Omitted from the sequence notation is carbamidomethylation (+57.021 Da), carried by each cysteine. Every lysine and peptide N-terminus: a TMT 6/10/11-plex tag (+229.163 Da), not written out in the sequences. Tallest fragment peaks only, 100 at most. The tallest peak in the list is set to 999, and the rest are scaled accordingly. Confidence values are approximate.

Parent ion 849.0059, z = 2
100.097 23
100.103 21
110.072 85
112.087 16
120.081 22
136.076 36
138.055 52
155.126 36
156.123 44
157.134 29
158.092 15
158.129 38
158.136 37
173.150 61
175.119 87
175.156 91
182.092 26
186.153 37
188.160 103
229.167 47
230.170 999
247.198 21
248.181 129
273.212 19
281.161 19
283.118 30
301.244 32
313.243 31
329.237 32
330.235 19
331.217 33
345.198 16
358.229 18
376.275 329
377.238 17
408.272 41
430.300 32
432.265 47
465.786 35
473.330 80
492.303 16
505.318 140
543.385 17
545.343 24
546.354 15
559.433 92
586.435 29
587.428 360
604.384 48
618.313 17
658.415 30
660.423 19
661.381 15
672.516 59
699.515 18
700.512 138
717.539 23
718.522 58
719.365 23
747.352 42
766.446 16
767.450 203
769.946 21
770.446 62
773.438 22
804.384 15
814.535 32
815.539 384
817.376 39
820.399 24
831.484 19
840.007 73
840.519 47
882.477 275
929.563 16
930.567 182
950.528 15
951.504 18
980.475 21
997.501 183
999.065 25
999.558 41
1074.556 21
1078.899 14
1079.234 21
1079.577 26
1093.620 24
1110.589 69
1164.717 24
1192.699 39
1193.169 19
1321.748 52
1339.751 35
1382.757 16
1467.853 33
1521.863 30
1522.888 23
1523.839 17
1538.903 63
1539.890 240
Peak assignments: y(1) +K = 376.275 | y(2) +E = 505.318 | y(3) +V = 604.384 | y(4) +Y = 767.450 | y(5) +D = 882.477 | y(6) +N[Deamidated] = 997.501 | y(7) +I = 1110.589 | b(1) +K = 587.428 | b(2) +I = 700.512 | b(3) +N[Deamidated] = 815.539 | b(4) +D = 930.567 | b(4)++ = 465.786 | b(5) +Y = 1093.620 | b(6) +V = 1192.699 | b(7) +E = 1321.748 | y(6)-NH3 = 980.475 | a(1) = 559.433 | a(2) = 672.516 | precursor-H2O++ = 840.007 | immonium Y = 136.076 | tag ion = 230.170
Candidate sequences:
1) KIN[Deamidated]DYVEK 99%
Precursor mass error: -2.5 ppm | Intensity explained: 57% | Backbone bonds with an ion: 7 of 7 | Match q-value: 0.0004 | From protein: Alpha-1-antiproteinase (SERPINA1, P34955) | Residues: 178-185 | Species: Bos taurus

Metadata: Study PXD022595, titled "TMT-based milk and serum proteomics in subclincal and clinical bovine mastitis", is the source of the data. Sample origin: Bos taurus. Recorded for this sample: material: serum. The digest was prepared with trypsin. Run on Q Exactive.